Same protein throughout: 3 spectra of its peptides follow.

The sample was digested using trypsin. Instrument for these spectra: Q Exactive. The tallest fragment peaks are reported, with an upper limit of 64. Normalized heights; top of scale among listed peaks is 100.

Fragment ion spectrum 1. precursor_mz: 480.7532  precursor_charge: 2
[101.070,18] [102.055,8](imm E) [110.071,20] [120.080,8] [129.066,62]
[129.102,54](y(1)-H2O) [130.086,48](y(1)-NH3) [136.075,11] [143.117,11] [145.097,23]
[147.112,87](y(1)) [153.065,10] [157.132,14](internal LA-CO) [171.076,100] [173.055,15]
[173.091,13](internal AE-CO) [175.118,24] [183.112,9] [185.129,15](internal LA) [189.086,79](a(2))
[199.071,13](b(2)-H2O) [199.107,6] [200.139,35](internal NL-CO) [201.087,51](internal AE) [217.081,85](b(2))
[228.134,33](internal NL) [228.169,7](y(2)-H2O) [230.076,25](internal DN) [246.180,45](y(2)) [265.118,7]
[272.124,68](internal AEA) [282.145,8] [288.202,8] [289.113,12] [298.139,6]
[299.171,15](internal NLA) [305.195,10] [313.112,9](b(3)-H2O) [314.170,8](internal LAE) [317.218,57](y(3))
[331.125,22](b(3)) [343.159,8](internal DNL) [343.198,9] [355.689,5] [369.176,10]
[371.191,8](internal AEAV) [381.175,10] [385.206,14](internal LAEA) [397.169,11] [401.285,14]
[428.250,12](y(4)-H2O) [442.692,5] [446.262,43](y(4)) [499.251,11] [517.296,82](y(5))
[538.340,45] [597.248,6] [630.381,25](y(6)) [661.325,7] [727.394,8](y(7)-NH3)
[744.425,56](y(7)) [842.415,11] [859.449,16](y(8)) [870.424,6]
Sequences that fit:
- TDNLAEAVK: 99%

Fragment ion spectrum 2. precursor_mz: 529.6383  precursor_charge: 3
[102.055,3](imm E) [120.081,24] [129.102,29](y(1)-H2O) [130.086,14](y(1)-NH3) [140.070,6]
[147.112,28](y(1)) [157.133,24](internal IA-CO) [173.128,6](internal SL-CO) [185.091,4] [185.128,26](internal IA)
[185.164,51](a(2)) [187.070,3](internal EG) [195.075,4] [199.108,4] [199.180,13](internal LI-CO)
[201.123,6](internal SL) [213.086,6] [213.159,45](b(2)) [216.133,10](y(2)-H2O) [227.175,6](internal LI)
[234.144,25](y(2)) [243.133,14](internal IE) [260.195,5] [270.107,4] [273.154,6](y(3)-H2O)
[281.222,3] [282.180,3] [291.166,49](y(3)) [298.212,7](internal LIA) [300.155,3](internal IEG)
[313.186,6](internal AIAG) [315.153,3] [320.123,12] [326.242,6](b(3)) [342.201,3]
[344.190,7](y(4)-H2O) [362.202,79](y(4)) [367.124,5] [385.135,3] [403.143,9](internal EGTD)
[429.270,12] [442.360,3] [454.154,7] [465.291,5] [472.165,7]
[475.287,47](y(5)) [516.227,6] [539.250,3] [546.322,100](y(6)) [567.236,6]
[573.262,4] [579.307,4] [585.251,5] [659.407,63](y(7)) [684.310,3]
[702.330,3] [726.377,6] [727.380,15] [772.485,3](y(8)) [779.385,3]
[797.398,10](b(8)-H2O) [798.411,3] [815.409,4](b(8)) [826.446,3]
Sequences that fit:
- VLIEGTDSLIAIAGSK: 99%

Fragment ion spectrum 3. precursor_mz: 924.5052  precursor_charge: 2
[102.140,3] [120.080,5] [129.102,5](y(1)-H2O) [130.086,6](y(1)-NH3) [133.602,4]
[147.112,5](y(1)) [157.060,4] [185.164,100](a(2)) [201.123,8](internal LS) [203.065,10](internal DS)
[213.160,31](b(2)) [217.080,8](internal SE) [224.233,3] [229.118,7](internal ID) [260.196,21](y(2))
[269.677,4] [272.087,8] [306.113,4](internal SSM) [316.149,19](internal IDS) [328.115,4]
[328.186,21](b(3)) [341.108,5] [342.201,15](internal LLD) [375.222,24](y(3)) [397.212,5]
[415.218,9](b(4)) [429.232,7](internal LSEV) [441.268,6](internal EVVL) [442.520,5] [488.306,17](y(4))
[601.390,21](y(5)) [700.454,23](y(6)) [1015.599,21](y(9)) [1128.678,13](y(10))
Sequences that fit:
- VIDSSSMLSEVVLLDLK: 99%

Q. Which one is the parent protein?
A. P83100 family protein (HMPREF9195_00864, A0AA87NV34, Treponema medium).

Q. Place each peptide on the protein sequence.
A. VIDSSSMLSEVVLLDLK (441-457), VLIEGTDSLIAIAGSK (474-489), TDNLAEAVK (584-592).

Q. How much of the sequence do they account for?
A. Sequence coverage: 42/592 residues, 7%.